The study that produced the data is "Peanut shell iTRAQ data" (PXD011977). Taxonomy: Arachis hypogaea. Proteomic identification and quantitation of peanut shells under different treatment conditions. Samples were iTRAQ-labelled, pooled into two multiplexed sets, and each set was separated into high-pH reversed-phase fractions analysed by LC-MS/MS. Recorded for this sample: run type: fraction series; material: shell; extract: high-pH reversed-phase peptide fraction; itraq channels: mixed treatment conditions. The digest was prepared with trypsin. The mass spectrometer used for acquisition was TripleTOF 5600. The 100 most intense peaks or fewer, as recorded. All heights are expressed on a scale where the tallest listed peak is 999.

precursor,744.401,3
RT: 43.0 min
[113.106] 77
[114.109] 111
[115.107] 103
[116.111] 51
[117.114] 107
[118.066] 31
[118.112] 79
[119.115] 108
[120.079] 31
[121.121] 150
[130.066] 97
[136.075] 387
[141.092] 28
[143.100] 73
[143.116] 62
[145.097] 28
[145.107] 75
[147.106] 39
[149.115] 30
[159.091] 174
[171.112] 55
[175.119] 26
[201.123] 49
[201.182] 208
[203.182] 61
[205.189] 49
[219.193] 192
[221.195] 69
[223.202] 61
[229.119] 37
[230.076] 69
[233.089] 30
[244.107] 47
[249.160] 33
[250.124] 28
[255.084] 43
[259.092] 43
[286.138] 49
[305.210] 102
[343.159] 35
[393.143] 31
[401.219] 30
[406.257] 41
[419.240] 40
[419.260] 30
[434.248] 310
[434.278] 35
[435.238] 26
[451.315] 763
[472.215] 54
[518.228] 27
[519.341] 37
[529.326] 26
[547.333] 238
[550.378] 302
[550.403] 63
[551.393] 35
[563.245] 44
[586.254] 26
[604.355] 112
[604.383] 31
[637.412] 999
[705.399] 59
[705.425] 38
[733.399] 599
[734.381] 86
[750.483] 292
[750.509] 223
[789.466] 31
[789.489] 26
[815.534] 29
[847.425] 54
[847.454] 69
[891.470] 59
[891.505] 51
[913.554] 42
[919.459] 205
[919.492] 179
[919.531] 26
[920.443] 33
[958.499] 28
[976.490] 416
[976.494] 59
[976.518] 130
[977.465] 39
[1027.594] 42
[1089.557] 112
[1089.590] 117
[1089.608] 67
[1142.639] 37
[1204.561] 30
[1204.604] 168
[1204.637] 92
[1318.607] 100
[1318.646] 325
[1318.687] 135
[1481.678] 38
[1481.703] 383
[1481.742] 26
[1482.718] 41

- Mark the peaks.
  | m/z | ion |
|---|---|
| 637.412 | y3 |
| 451.315 | y1 |
| 733.399 | b4 |
| 136.075 | immonium Y |
| 1481.703 | b10 |
| 1318.646 | b9 |
| 434.248 | b1 |
| 550.378 | y2 |
| 547.333 | b2 |
| 750.509 | y4 |
| 919.492 | b5 |
| 159.091 | immonium W |
| 1204.604 | b8 |
| 121.121 | tag reporter |
| 1089.590 | b7 |
| 604.355 | b3 |
| 114.109 | tag reporter |
| 119.115 | tag reporter |
| 117.114 | tag reporter |
| 115.107 | tag reporter |
| 305.210 | intact tag |
| 118.112 | tag reporter |
| 113.106 | tag reporter |
| 230.076 | internal DN |
| 143.116 | internal LG-CO |
| 705.399 | a4 |
| 976.494 | b6 |
| 171.112 | internal LG |
| 472.215 | internal WGLD |
| 116.111 | tag reporter |
| 286.138 | internal GLD |
| 201.123 | internal LS |
| 244.107 | internal WG |
| 1027.594 | y6 |
| 913.554 | y5 |
| 1482.718 | b10+i |
| 406.257 | a1 |
| 1142.639 | y7 |
| 519.341 | a2 |
| 343.159 | internal LDN |
| 958.499 | b6-H2O |
| 529.326 | b2-H2O |

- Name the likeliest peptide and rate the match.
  {"(itraq8)-ELGEWGLDNYLSVK(itraq8)": "near certain, 99%"}

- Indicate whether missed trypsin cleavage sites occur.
  Zero.